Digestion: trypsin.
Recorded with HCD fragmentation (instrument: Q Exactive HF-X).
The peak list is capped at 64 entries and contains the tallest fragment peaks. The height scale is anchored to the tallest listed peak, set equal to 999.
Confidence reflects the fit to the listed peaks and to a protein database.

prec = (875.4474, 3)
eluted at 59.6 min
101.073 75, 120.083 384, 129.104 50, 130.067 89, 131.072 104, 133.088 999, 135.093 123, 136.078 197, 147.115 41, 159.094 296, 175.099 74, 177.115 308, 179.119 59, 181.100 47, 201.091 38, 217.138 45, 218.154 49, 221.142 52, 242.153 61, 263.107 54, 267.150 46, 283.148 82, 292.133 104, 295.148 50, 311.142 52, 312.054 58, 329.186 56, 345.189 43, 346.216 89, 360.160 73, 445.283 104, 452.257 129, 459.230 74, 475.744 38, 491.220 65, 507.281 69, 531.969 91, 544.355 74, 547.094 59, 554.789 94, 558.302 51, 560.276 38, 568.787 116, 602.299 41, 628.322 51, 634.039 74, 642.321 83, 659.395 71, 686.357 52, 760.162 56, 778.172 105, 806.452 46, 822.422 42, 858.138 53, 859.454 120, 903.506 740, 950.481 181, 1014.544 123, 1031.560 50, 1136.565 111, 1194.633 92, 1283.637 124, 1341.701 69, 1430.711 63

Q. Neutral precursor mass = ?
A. By the relation M = (m/z − 1.00728) × 3, M is 2623.320 Da.

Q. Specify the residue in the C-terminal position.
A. Residue: lysine (K).

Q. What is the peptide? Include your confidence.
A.
* IQSIHDQQWFFYQPFDVVQAK	0.99

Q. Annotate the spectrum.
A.
mz,ion
147.115,y_1
218.154,y_2
346.216,y_3
445.283,y_4
544.355,y_5
806.452,y_7
903.506,y_8
452.257,y_8++
1031.560,y_9
1194.633,y_10
1341.701,y_11
242.153,b_2
329.186,b_3
822.422,b_7
950.481,b_8
475.744,b_8++
1136.565,b_9
568.787,b_9++
1283.637,b_10
642.321,b_10++
1430.711,b_11
129.104,y_1-H2O
1014.544,y_9-NH3
507.281,y_9-H2O++
560.276,b_9-NH3++
263.107,internal FD
283.148,internal FY-CO
292.133,internal YQ
295.148,internal FF
311.142,internal FY
360.160,internal PFD
459.230,internal PFDV
558.302,internal PFDVV
686.357,internal PFDVVQ
101.073,imm Q
120.083,imm F
136.078,imm Y
159.094,imm W

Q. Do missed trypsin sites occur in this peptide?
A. Missed cleavages: none.

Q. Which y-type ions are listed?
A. y1, y2, y3, y4, y5, y7, y8, y9, y10 and y11.